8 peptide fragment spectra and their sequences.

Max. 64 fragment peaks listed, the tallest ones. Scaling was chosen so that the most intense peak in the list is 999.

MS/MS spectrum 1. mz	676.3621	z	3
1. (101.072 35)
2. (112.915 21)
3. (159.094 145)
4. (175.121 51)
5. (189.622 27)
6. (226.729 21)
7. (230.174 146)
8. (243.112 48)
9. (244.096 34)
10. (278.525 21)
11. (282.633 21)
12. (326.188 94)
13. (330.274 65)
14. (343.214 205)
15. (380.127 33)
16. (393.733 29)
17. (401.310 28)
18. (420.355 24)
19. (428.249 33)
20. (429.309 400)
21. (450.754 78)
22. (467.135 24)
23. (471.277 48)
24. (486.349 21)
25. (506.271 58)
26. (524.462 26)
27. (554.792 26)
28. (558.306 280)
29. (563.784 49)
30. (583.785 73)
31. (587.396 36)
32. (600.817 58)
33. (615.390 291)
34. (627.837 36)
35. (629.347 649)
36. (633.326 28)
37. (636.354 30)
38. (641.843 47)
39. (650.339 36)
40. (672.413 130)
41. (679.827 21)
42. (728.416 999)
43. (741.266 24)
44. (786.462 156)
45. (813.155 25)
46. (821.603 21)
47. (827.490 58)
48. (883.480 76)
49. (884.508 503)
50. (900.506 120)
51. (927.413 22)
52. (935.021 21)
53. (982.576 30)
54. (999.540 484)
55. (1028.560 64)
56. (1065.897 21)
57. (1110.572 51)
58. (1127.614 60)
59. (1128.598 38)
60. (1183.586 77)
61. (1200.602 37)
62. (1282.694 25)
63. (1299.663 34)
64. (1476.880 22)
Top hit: K[+229.1629]AWGNNQDGVVASQPAR, 0.98
Species: Mus musculus | Residues the ladder does not order: K1-A2, P15-A16
Fragment annotation: 101.072: immonium Q; 159.094: immonium W; 175.121: y1; 230.174: cleaved tag; 243.112: internal NQ; 244.096: internal QD; 326.188: y3-NH3; 330.274: a1; 343.214: y3; 393.733: b5++; 401.310: a2; 429.309: b2; 450.754: b6++; 471.277: y4; 506.271: b7-NH3++; 558.306: y5; 563.784: b8-NH3++; 587.396: a3; 600.817: b9++; 615.390: b3; 629.347: y6; 650.339: b10++; 672.413: b4; 728.416: y7; 786.462: b5; 827.490: y8; 883.480: b6-NH3; 884.508: y9; 900.506: b6; 999.540: y10; 1028.560: b7; 1110.572: y11-NH3; 1183.586: b9-NH3; 1200.602: b9

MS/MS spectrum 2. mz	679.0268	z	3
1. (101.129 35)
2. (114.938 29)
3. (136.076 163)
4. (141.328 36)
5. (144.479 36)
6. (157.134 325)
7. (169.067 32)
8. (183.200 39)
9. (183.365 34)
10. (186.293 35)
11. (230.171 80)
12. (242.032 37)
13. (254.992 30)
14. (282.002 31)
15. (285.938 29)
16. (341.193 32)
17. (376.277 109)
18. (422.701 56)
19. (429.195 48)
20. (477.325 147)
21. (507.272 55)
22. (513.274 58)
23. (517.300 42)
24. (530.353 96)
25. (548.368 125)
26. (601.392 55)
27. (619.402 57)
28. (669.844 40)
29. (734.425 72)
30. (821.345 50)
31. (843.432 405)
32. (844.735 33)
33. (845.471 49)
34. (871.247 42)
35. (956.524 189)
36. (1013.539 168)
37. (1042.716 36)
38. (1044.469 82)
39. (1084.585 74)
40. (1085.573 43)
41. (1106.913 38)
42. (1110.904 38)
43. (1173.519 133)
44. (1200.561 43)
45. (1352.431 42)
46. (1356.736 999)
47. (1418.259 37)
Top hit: [+229.1629]-LC[+71.0371]YYIGATDDAATK[+229.1629] with an M+1 precursor, 0.99
Species: Mus musculus | Residues the ladder does not order: L1-C2, T8-D9
Fragment annotation: 136.076: immonium Y; 230.171: cleaved tag; 376.277: y1; 477.325: y2; 517.300: b2; 530.353: y3-H2O; 548.368: y3; 601.392: y4-H2O; 619.402: y4; 734.425: y5; 843.432: b4; 956.524: b5; 1013.539: b6; 1084.585: b7

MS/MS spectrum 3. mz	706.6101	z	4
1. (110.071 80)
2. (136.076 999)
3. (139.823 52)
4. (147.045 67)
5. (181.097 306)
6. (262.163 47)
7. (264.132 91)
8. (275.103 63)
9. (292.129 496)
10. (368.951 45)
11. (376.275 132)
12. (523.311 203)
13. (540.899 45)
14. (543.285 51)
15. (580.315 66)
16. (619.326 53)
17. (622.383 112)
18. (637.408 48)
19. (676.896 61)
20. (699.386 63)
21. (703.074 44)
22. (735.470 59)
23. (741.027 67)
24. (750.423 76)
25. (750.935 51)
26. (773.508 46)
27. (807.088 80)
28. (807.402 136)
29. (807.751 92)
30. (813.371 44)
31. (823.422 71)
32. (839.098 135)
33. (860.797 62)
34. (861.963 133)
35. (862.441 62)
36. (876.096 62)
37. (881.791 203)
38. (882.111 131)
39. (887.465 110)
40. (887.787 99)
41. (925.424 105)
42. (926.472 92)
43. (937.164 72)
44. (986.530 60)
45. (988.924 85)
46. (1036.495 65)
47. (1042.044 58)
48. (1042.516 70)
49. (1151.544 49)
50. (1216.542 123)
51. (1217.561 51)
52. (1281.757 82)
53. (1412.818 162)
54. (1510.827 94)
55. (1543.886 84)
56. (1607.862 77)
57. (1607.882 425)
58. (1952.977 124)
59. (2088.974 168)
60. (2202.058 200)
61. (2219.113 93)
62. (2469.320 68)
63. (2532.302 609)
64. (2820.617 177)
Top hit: YQLSIHETEDPNDNRYLLVM[+15.9949]K[+229.1629], 0.99
Species: Mus musculus | Residues the ladder does not order: S4-I5, H6-E7, N12-D13, N14-L17
Fragment annotation: 110.071: immonium H; 136.076: immonium Y; 262.163: y2++; 264.132: a2; 275.103: b2-NH3; 292.129: b2; 376.275: y1; 523.311: y2; 622.383: y3; 735.470: y4; 807.088: y18+++; 861.963: y12++; 887.465: y20+++; 926.472: y13++; 1216.542: b10; 1281.757: y8; 1510.827: y10; 1543.886: y11-CH4SO; 1607.882: y11; 1952.977: y14; 2088.974: b17; 2202.058: b18; 2219.113: y16; 2532.302: y19

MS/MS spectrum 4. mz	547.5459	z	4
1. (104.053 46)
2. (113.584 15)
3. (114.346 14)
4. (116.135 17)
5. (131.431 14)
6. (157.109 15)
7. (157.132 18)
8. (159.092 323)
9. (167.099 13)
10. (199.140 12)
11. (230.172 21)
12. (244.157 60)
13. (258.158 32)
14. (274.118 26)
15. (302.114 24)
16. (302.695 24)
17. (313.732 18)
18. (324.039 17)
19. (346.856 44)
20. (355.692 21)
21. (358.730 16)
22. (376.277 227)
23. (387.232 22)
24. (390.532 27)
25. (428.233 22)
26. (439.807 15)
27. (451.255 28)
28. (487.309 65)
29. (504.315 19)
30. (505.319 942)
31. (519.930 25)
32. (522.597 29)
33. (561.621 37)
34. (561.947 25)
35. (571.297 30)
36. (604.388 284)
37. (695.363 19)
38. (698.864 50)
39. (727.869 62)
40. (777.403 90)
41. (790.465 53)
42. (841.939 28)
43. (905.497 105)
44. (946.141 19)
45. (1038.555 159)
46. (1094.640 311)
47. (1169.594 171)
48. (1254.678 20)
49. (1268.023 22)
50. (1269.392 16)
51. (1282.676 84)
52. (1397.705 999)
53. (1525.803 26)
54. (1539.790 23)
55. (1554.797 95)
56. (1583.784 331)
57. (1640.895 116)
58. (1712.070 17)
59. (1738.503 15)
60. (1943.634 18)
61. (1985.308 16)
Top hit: RK[+229.1629]EEEHMIDWVEK[+229.1629], 0.99
Species: Mus musculus | Residues the ladder does not order: R1-E4
Fragment annotation: 104.053: immonium M; 159.092: immonium W; 230.172: cleaved tag; 244.157: y2-H2O++; 258.158: b4+++; 274.118: internal DW-CO; 302.114: internal DW; 302.695: y3++; 346.856: b6+++; 376.277: y1; 390.532: b7+++; 428.233: b8+++; 451.255: b5++; 487.309: y2-H2O; 505.319: y2; 561.621: b11+++; 604.388: y3; 790.465: y4; 841.939: b11++; 905.497: y5; 1038.555: b6; 1169.594: b7; 1254.678: a8; 1282.676: b8; 1397.705: b9; 1583.784: b10

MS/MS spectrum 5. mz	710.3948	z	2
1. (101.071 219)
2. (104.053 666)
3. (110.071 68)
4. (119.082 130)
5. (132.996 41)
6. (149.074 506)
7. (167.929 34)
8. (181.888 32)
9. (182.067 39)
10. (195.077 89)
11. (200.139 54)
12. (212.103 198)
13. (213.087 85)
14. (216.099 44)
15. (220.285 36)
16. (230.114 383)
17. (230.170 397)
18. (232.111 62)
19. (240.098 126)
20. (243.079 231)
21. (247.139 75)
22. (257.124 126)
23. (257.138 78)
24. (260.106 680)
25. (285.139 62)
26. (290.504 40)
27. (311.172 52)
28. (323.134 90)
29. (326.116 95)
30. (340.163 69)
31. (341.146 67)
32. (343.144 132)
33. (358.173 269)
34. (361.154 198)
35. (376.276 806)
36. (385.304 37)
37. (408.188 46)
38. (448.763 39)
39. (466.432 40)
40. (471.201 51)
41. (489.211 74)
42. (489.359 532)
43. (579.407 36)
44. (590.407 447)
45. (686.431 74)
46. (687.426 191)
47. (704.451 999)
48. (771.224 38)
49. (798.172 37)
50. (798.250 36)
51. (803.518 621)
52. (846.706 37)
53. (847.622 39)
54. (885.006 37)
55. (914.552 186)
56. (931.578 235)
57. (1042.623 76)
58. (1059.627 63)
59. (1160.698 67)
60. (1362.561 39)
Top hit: MQTQQVNTLK[+229.1629], 0.99
Species: Mus musculus | Residues the ladder does not order: M1-Q2
Fragment annotation: 101.071: immonium Q; 104.053: immonium M; 212.103: internal QT-H2O; 216.099: internal NT; 230.114: internal QT; 230.170: cleaved tag; 232.111: a2; 243.079: b2-NH3; 257.124: internal QQ; 260.106: b2; 340.163: internal QTQ-H2O; 343.144: b3-H2O; 358.173: internal QTQ; 361.154: b3; 376.276: y1; 471.201: b4-H2O; 489.211: b4; 489.359: y2; 590.407: y3; 687.426: y4-NH3; 704.451: y4; 803.518: y5; 914.552: y6-NH3; 931.578: y6; 1059.627: y7

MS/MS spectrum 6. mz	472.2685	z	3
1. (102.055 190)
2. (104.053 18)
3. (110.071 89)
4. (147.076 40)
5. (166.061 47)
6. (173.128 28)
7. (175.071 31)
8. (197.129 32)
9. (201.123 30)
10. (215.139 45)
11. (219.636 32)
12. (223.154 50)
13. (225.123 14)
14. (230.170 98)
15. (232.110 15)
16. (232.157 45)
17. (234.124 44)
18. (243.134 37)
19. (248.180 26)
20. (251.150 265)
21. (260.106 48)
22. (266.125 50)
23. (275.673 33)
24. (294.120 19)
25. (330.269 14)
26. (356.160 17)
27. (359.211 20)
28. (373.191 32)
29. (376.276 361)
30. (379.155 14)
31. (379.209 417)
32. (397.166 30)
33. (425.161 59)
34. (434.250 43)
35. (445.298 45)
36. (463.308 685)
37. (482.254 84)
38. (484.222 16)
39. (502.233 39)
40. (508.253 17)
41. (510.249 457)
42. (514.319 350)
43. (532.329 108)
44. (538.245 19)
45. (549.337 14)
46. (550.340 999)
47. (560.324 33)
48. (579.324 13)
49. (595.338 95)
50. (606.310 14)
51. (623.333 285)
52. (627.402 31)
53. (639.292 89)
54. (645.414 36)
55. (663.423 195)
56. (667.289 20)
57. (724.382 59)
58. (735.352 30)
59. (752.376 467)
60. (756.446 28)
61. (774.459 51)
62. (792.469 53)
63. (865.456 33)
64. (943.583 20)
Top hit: LHQMIELSSK[+229.1629], 0.99
Species: Mus musculus | Residues the ladder does not order: L1-H2
Fragment annotation: 102.055: immonium E; 104.053: immonium M; 110.071: immonium H; 147.076: internal SS-CO; 173.128: internal LS-CO; 175.071: internal SS; 201.123: internal LS; 215.139: internal IE-CO; 223.154: a2; 225.123: internal IE-H2O; 230.170: cleaved tag; 232.110: internal QM-CO; 232.157: y2++; 243.134: internal IE; 251.150: b2; 260.106: internal QM; 266.125: internal HQ; 275.673: y3++; 373.191: internal QMI; 376.276: y1; 379.209: b3; 397.166: internal HQM; 445.298: y2-H2O; 463.308: y2; 482.254: a4; 502.233: internal QMIE; 510.249: b4; 532.329: y3-H2O; 550.340: y3; 595.338: a5; 606.310: b5-NH3; 623.333: b5; 645.414: y4-H2O; 663.423: y4; 724.382: a6; 735.352: b6-NH3; 752.376: b6; 774.459: y5-H2O; 792.469: y5; 865.456: b7

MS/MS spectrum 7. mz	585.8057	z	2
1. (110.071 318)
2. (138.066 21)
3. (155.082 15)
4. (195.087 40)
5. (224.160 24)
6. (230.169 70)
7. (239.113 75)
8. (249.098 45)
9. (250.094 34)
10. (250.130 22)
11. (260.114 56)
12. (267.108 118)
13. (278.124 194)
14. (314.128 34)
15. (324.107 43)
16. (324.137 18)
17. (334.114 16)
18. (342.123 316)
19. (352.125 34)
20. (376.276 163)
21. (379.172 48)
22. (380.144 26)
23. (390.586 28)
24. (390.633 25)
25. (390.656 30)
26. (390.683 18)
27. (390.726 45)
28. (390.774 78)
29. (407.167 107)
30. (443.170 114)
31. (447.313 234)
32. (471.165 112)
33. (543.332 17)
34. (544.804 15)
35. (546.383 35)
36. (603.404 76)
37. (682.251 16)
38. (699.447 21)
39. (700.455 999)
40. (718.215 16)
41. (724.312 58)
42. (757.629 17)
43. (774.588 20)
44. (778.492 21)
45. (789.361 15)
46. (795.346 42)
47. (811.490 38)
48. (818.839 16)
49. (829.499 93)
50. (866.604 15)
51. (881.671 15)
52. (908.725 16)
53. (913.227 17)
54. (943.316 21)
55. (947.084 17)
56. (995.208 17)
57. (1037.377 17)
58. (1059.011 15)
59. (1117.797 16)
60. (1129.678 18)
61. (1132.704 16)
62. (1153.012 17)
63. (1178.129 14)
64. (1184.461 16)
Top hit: M[+15.9949]GHEPGVAK[+229.1629], 0.90
Species: Mus musculus | Residues the ladder does not order: M1-H3
Fragment annotation: 110.071: immonium H; 155.082: internal PG; 195.087: internal GH; 230.169: cleaved tag; 239.113: internal HE-CO; 249.098: internal HE-H2O; 267.108: internal HE; 278.124: b3-CH4SO; 314.128: a3; 342.123: b3; 376.276: y1; 407.167: b4-CH4SO; 443.170: a4; 447.313: y2; 471.165: b4; 546.383: y3; 603.404: y4; 700.455: y5; 724.312: b7; 795.346: b8; 811.490: y6-H2O; 829.499: y6

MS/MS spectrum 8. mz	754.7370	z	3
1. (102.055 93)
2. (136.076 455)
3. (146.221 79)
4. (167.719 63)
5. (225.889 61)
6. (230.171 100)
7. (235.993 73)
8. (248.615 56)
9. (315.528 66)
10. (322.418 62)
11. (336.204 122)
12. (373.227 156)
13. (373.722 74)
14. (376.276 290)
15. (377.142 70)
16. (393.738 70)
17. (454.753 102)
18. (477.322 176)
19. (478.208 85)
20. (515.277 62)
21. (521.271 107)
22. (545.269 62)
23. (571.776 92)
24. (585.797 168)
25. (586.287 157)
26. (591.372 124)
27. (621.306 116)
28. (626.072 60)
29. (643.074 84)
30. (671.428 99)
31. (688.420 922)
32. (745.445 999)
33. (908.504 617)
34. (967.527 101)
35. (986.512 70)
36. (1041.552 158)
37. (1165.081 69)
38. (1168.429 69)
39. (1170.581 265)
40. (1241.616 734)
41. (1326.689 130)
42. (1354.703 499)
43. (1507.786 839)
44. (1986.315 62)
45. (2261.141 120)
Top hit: VFLRPSPEDEAIYGPNTK[+229.1629], 0.99
Species: Mus musculus | Residues the ladder does not order: V1-D9
Fragment annotation: 102.055: immonium E; 136.076: immonium Y; 230.171: cleaved tag; 336.204: y4-NH3++; 373.227: y5++; 376.276: y1; 454.753: y6++; 477.322: y2; 521.271: b9++; 585.797: b10++; 591.372: y3; 621.306: b11++; 688.420: y4; 745.445: y5; 908.504: y6; 1041.552: b9; 1170.581: b10; 1241.616: b11; 1354.703: b12

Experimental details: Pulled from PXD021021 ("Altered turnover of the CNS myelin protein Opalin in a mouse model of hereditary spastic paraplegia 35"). Taxonomy: Mus musculus. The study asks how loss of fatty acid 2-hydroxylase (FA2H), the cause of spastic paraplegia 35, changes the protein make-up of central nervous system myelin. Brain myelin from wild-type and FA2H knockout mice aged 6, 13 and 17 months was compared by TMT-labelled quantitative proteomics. The protease here was trypsin. Data were collected on LTQ Orbitrap Velos. Charge deconvolution was applied to those fragments whose charge was readable.